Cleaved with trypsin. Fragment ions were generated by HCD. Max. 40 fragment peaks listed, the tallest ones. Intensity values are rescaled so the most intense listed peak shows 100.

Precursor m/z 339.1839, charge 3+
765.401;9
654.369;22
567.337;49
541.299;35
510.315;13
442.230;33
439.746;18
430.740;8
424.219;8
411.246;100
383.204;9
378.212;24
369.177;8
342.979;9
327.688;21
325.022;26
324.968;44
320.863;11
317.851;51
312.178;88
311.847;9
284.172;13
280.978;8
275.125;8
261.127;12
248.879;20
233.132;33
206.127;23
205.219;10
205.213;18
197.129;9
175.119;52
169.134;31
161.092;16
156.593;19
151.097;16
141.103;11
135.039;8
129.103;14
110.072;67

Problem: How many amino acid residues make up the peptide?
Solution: 9 residues in total.

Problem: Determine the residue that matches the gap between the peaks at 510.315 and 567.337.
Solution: gap=57.022; residue=glycine (G); residue mass=57.021

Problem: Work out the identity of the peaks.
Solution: 175.119: y1 | 312.178: y2 | 156.593: y2 2+ | 411.246: y3 | 206.127: y3 2+ | 510.315: y4 | 567.337: y5 | 284.172: y5 2+ | 654.369: y6 | 327.688: y6 2+ | 378.212: y7 2+ | 261.127: b2 | 197.129: b2-CH4SO | 442.230: b5-CH4SO | 541.299: b6-CH4SO | 233.132: a2 | 317.851: precursor-CH4SO 3+ | 110.072: Imm-H

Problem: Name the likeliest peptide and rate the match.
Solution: M(+15.99)LTSGVVHR
Confidence in the match: near certain, 99%

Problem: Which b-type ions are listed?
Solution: b2.

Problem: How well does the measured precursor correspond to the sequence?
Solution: The calculated m/z equals 339.1833; accordingly, the error equals +1.8 ppm.

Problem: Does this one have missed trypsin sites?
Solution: No.